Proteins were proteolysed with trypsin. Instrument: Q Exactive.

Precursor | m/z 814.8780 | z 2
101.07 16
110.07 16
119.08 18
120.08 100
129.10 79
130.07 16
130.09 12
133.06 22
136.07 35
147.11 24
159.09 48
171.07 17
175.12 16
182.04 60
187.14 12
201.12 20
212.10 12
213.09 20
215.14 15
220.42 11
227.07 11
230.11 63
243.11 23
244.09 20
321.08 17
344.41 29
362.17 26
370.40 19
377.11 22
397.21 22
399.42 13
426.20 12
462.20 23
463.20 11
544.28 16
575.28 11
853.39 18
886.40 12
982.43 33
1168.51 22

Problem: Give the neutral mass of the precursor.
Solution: 1627.741 Da, i.e. (m/z − 1.00728) × 2.

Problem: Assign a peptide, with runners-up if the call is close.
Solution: KMSDIMFEWVTQN
Estimated probability: 99%
Other candidates: none found

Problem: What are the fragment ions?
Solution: 101.07 immonium Q; 120.08 immonium F; 133.06 y1; 159.09 immonium W; 243.11 y2-18; 244.09 y2-17; 362.17 y3; 462.20 b4; 463.20 int(FEW); 575.28 b5; 853.39 b7; 982.43 b8; 1168.51 b9

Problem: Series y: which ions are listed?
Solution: y1 and y3.